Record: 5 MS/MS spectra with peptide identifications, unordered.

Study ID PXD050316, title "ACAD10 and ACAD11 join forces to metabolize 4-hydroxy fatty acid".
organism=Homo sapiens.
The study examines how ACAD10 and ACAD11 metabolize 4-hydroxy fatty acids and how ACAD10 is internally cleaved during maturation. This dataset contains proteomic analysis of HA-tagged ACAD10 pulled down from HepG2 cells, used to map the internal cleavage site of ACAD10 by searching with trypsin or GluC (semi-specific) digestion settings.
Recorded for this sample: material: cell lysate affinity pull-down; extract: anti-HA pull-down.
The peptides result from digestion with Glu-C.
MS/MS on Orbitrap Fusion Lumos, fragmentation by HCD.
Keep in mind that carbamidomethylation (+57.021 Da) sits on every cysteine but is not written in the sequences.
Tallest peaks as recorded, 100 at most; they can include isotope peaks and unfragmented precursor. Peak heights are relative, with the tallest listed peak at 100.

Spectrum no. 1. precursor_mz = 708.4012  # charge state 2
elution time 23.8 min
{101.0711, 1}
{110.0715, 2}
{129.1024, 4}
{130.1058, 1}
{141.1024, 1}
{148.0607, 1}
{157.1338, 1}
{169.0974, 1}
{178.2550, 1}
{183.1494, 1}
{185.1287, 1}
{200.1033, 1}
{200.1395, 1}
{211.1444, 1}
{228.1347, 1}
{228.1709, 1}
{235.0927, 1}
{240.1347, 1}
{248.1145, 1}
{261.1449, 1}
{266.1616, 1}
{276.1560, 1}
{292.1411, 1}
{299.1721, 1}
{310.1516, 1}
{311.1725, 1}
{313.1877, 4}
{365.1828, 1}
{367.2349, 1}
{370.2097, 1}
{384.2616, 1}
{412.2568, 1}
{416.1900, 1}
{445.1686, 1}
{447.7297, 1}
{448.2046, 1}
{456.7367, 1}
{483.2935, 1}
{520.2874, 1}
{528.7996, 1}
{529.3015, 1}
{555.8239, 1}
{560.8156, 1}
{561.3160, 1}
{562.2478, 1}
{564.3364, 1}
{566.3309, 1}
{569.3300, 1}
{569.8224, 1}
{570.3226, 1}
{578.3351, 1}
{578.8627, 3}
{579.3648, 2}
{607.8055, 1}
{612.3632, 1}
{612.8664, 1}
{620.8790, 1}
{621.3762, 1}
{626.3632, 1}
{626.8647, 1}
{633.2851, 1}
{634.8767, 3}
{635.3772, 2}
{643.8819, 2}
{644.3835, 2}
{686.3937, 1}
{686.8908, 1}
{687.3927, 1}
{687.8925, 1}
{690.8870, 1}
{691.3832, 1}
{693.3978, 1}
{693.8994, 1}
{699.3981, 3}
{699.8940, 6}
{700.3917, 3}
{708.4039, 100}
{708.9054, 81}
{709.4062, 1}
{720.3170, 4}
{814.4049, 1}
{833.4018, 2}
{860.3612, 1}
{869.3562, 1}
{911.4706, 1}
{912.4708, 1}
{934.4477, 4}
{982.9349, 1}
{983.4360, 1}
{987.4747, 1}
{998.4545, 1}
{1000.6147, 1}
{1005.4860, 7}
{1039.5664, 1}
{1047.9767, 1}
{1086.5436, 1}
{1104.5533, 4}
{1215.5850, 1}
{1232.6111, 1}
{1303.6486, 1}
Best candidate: SGDRLTRAAKVLE
How sure: 99%
Next best: nothing close
Modifications: none; Matched intensity: 76%; Source protein: Large ribosomal subunit protein uL5 (RPL11, P62913); Precursor neutral mass: 1414.788 Da
Assigned peaks: 148.0607: y1, 261.1449: y2, 416.1900: b4, 520.2874: b10-NH3++, 528.7996: b10++, 529.3015: b10++ isotope, 569.3300: b11-H2O++, 569.8224: b11-NH3++, 570.3226: b11-NH3++ isotope, 578.3351: b11++, 578.8627: y10++, 579.3648: y10++ isotope, 626.3632: b12-NH3++, 626.8647: b12-NH3++ isotope, 634.8767: b12++, 635.3772: b12++ isotope, 699.3981: prec-H2O++, 699.8940: prec-NH3++, 700.3917: prec-NH3++ isotope, 708.4039: prec++, 708.9054: prec++ isotope, 709.4062: prec++ 2nd isotope, 911.4706: b9-NH3, 912.4708: b9-NH3 isotope, 1000.6147: y9, 1039.5664: b10-NH3

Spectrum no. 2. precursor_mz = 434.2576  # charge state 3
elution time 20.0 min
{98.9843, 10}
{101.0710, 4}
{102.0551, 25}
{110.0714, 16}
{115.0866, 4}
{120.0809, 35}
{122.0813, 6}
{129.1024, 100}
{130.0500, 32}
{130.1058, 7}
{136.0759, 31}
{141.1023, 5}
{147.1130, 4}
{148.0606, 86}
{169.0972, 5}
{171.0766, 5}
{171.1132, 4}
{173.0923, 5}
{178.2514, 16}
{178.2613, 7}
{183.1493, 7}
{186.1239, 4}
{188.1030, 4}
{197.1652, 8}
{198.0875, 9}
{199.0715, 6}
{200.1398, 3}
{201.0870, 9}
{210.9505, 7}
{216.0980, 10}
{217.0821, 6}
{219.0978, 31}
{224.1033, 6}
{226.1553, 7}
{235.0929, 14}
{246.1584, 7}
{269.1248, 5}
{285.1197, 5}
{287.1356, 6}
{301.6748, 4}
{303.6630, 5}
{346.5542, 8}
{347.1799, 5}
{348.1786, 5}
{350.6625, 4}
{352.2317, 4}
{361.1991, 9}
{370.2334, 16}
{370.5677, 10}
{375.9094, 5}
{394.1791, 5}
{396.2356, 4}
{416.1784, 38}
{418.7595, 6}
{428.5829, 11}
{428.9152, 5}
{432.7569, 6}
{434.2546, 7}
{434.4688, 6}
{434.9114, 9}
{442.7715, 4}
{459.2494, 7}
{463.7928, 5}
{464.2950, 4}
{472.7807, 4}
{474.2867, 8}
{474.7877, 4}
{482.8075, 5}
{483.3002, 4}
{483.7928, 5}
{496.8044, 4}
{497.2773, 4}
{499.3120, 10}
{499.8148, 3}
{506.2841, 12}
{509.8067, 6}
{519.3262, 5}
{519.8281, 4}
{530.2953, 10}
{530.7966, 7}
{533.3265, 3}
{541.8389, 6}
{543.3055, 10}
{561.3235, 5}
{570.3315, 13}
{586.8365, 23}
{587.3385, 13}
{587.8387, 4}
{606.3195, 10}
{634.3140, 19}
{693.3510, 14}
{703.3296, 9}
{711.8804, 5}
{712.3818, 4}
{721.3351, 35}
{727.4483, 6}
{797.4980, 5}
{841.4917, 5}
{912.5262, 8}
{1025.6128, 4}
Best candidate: KLDQLRKTVAE
How sure: 99%
Next best: nothing close
Modifications: none; Matched intensity: 27%; Source protein: Putative RNA-binding protein Luc7-like 1 (LUC7L, Q9NQ29); Precursor neutral mass: 1299.751 Da
Assigned peaks: 101.0710: imm. Q, 102.0551: imm. E, 130.0500: y1-H2O, 148.0606: y1, 201.0870: y2-H2O, 219.0978: y2, 428.5829: prec-NH3+++, 428.9152: prec-NH3+++ isotope, 472.7807: y8++, 483.3002: b8-H2O++, 483.7928: b8-NH3++, 530.2953: y9++, 530.7966: y9++ isotope, 533.3265: b9-NH3++, 541.8389: b9++, 586.8365: y10++, 587.3385: y10++ isotope, 587.8387: y10++ 2nd isotope

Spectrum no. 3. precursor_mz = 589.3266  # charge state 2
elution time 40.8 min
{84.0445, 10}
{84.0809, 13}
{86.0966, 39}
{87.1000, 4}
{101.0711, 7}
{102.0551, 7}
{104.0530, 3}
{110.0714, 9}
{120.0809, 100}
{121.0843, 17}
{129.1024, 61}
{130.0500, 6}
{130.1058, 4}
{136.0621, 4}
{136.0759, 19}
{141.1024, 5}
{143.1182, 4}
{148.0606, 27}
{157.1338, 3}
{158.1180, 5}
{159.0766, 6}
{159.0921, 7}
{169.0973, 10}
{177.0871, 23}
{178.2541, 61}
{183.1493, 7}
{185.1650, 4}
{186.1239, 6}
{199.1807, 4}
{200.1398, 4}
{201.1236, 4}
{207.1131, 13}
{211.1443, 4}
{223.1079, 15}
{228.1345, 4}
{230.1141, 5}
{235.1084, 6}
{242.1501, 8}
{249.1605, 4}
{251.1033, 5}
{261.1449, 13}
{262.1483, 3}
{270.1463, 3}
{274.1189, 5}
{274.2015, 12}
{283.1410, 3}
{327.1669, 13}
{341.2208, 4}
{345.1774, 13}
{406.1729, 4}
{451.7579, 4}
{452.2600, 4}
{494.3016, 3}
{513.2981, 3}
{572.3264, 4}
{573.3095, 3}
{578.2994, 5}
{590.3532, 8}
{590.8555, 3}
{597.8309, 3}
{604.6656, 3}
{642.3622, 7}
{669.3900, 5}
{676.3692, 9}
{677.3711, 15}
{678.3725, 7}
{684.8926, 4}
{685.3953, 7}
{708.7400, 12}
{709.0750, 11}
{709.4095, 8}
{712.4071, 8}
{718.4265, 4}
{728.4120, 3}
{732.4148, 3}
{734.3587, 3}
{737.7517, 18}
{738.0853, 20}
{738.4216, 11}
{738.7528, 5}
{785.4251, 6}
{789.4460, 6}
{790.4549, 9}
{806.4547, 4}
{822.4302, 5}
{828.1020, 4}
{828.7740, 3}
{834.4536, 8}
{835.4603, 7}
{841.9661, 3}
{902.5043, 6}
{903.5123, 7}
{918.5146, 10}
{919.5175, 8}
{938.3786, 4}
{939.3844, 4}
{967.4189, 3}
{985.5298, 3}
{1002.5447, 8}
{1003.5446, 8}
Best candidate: KDVYAVLQLE
How sure: 90%
Next best: nothing close
Modifications: none; Matched intensity: 17%; Source protein: Probable ATP-dependent RNA helicase DDX27 (DDX27, Q96GQ7); Precursor neutral mass: 1176.639 Da
Assigned peaks: 84.0445: imm. E-H2O, 84.0809: imm. K-NH3, 86.0966: imm. L/I, 87.1000: imm. L/I isotope, 101.0711: imm. Q, 102.0551: imm. E, 130.0500: y1-H2O, 136.0759: imm. Y, 148.0606: y1, 261.1449: y2, 262.1483: y2 isotope, 676.3692: b6, 789.4460: b7

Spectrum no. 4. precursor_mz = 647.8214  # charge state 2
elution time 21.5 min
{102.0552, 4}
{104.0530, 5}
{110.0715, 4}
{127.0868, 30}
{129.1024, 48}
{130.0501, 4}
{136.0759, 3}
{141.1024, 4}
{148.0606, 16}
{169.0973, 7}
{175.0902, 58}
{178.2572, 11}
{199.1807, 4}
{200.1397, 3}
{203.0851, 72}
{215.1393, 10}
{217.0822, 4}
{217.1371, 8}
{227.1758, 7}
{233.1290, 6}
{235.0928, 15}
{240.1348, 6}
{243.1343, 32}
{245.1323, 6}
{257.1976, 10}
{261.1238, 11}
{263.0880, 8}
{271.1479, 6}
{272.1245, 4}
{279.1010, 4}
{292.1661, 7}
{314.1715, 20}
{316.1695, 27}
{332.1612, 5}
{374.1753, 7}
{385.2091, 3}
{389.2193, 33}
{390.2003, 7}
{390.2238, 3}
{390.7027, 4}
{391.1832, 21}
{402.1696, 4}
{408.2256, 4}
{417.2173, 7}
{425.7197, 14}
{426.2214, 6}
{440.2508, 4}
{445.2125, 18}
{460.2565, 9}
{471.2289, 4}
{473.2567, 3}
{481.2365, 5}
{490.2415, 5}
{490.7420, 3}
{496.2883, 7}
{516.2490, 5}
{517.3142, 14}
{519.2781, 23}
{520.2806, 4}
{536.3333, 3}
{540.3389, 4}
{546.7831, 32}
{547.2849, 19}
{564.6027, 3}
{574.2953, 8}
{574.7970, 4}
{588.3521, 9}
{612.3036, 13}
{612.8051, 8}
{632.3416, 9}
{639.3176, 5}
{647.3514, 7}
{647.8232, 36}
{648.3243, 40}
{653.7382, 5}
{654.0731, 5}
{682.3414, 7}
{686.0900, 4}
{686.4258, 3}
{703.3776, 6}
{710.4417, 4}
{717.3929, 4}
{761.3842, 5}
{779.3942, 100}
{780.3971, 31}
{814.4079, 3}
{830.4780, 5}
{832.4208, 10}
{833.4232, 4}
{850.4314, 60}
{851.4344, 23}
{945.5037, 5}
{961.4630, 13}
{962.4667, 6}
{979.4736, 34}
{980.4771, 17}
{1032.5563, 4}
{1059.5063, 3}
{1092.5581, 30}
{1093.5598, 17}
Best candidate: AMLEAPYKKDE
How sure: 99%
Next best: nothing close
Modifications: none; Matched intensity: 80%; Source protein: RNA-binding protein 39 (RBM39, Q14498); Precursor neutral mass: 1293.628 Da
Assigned peaks: 102.0552: imm. E, 104.0530: imm. M, 130.0501: y1-H2O, 136.0759: imm. Y, 141.1024: internal-AP-CO, 148.0606: y1, 169.0973: internal-AP, 175.0902: a2, 203.0851: b2, 215.1393: internal-LE-CO, 217.1371: internal-ML-CO, 233.1290: internal-PY-CO, 243.1343: internal-LE, 245.1323: internal-ML, 257.1976: internal-KK, 261.1238: internal-PY, 263.0880: y2, 292.1661: internal-YK, 314.1715: internal-LEA, 316.1695: b3, 332.1612: internal-APY, 374.1753: internal-MLE, 389.2193: internal-PYK, 390.2003: y6++, 390.2238: internal-PYK isotope, 390.7027: y6++ isotope, 391.1832: y3, 417.2173: a4, 425.7197: y7++, 426.2214: y7++ isotope, 445.2125: b4, 460.2565: internal-APYK, 481.2365: y8-H2O++, 490.2415: y8++, 490.7420: y8++ isotope, 516.2490: b5, 517.3142: internal-PYKK, 519.2781: y4, 520.2806: y4 isotope, 546.7831: y9++, 547.2849: y9++ isotope, 574.2953: b10++, 574.7970: b10++ isotope, 612.3036: y10++, 612.8051: y10++ isotope, 632.3416: internal-PYKKD, 647.8232: prec++, 648.3243: prec++ isotope, 682.3414: y5, 761.3842: y6-H2O, 779.3942: y6, 780.3971: y6 isotope, 832.4208: y7-H2O, 833.4232: y7-H2O isotope, 850.4314: y7, 851.4344: y7 isotope, 961.4630: y8-H2O, 962.4667: y8-H2O isotope, 979.4736: y8, 980.4771: y8 isotope, 1032.5563: b9, 1092.5581: y9, 1093.5598: y9 isotope

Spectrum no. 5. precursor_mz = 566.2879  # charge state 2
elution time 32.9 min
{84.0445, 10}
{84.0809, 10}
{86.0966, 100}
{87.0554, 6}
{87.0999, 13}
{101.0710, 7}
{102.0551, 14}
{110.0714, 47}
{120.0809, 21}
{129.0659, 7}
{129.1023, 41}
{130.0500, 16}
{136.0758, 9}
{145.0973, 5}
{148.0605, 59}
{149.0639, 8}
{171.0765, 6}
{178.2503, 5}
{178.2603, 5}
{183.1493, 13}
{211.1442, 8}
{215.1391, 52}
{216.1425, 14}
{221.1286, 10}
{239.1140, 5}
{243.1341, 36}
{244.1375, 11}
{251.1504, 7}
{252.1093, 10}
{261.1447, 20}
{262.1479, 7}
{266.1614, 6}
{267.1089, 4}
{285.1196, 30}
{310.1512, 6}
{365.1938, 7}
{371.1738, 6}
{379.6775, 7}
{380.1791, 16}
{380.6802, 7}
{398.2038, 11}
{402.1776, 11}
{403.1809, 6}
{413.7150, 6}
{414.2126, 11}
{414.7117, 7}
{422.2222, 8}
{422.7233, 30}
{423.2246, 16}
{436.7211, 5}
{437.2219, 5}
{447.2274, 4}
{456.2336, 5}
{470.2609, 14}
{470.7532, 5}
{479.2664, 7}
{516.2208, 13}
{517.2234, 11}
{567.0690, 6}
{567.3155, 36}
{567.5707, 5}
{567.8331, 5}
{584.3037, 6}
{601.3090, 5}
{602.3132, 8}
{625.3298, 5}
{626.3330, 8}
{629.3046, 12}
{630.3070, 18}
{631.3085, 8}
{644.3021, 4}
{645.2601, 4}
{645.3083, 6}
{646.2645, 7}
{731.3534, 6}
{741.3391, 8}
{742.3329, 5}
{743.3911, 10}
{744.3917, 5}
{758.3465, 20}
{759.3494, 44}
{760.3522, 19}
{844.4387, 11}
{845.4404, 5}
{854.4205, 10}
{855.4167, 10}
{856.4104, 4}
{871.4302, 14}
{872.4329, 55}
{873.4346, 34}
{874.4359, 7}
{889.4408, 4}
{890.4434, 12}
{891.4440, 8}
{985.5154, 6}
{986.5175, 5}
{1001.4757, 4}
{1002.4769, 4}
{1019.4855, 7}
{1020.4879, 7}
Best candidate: IETYHNLLE
How sure: 99%
Next best: nothing close
Modifications: none; Matched intensity: 40%; Source protein: Keratin, type I cytoskeletal 9 (KRT9, P35527); Precursor neutral mass: 1130.561 Da
Assigned peaks: 84.0445: imm. E-H2O, 86.0966: imm. L/I, 87.0554: imm. N, 87.0999: imm. L/I isotope, 102.0551: imm. E, 110.0714: imm. H, 130.0500: y1-H2O, 136.0758: imm. Y, 148.0605: y1, 149.0639: y1 isotope, 215.1391: a2, 216.1425: a2 isotope, 243.1341: b2, 244.1375: b2 isotope, 261.1447: y2, 262.1479: y2 isotope, 365.1938: internal-HNL, 379.6775: b6++, 402.1776: internal-TYH, 403.1809: internal-TYH isotope, 470.2609: y4-H2O, 516.2208: internal-TYHN, 625.3298: y5, 644.3021: b5, 758.3465: b6, 871.4302: b7, 889.4408: y7